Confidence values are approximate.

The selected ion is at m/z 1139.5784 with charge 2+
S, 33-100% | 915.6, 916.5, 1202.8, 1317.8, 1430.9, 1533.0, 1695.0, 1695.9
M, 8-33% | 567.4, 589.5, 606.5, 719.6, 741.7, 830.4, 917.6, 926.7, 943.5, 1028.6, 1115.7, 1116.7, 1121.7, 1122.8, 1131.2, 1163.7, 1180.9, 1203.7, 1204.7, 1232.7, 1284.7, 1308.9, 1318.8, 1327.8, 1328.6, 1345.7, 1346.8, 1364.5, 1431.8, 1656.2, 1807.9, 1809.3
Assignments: 606.5 (y5); 915.6 (y8 +PVI); 1028.6 (y9 +L); 1115.7 (y10 +S); 1202.8 (y11 +S); 1317.8 (y12 +D); 1430.9 (y13 +I); 1695.0 (y15 +YT); 1807.9 (y16 +I); 1163.7 (b11); 589.5 (y5-NH3); 567.4 (b6-NH3); 830.4 (b8-H2O); 943.5 (b9-H2O); 1232.7 (b12-H2O); 1345.7 (b13-H2O); 719.6 (y6 or a7); 916.5 (y8 isotope); 1116.7 (y10 isotope); 1203.7 (y11 isotope); 1318.8 (y12 isotope); 1431.8 (y13 isotope); 1695.9 (y15 isotope)
Proposed peptide: QGDAVIYTIDSSLPVINETDK
P(correct): 99%
Elemental formula: C99H160N24O37 | Precursor mass error: +2.0 ppm | Matched intensity: 72% | Bonds covered: 9 of 20 | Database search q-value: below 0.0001 | Observed mass: 2277.142 Da | Residues whose order the peaks leave open: Q1-V5, Y7-T8, P14-I16, N17-K21

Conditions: Species listed for the study: Bathymodiolus thermophilus and Bathymodiolus azoricus. Recorded for this sample: material: gill tissue. Cleaved with trypsin. Fragment tolerance: 0.5 m/z.